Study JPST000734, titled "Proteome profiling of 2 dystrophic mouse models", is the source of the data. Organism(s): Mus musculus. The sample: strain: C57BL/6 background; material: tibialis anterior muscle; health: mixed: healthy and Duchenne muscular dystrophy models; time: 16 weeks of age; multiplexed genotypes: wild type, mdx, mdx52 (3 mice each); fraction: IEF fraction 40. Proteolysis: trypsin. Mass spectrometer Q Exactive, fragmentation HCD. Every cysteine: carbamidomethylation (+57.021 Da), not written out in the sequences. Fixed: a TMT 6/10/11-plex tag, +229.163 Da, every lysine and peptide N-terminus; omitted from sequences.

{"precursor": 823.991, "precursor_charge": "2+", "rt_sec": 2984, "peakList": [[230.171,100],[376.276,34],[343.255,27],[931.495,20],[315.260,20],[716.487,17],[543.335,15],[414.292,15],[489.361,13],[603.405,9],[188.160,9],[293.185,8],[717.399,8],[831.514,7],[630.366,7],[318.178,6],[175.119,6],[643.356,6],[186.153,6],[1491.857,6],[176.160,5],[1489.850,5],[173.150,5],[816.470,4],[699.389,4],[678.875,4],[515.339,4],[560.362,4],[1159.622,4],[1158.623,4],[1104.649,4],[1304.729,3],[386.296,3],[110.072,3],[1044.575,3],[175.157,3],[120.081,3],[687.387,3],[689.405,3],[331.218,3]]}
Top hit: LAESSVDLNLK
Chance of being right: 0.99
Cleavages seen: 10 of 10
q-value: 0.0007
From protein: Ubiquitin-like modifier-activating enzyme ATG7 (Atg7, Q9D906)
Species: Mus musculus
Residues the ladder does not order: none
Matched peaks: 230.171 is tag ion, 376.276 is y1, 343.255 is b1, 931.495 is b7, 315.260 is a1, 716.487 is y4, 543.335 is b3, 414.292 is b2, 489.361 is y2, 603.405 is y3, 717.399 is b5, 831.514 is y5, 630.366 is b4, 816.470 is b6, 699.389 is b5-H2O, 515.339 is a3, 1159.622 is b9 M+1, 1158.623 is b9, 1104.649 is y8, 1304.729 is y10, 386.296 is a2, 1044.575 is b8, 689.405 is a5